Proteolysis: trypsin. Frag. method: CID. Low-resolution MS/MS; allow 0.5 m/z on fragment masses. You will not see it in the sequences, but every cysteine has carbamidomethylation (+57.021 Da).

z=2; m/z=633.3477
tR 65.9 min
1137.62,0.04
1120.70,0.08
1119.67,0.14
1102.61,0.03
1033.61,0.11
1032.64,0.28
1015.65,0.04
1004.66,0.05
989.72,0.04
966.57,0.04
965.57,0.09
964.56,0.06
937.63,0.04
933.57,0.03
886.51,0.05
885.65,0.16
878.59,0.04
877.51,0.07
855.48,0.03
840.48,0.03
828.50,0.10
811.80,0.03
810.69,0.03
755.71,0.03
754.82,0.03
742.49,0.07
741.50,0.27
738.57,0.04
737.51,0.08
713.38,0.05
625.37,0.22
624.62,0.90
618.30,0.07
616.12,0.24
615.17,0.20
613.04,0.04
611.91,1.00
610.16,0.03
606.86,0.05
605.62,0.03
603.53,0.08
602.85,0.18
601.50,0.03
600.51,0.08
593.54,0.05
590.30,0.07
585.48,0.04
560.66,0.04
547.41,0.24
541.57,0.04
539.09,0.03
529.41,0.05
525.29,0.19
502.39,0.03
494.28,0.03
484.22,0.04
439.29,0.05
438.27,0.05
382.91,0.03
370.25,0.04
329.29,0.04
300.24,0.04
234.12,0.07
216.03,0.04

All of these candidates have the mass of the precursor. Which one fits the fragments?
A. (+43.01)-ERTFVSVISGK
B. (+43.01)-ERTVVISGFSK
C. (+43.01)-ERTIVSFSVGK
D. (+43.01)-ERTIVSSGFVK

B - (+43.01)-ERTVVISGFSK. Matches (b and y ions) = 6 for A, 14 for B, 7 for C and 6 for D.

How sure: highly likely
Fragment annotation: 234.12 -> y2, 438.27 -> y4, 525.29 -> y5, 737.51 -> y7, 937.63 -> y9, 547.41 -> y10++, 329.29 -> b2, 529.41 -> b4, 741.50 -> b6, 828.50 -> b7, 885.65 -> b8, 1032.64 -> b9, 1119.67 -> b10, 1015.65 -> b9-NH3, 1102.61 -> b10-NH3, 600.51 -> a5, 1004.66 -> a9, 624.62 -> parent-H2O++, 738.57 -> y7 isotope, 742.49 -> b6 isotope, 886.51 -> b8 isotope, 1033.61 -> b9 isotope, 1120.70 -> b10 isotope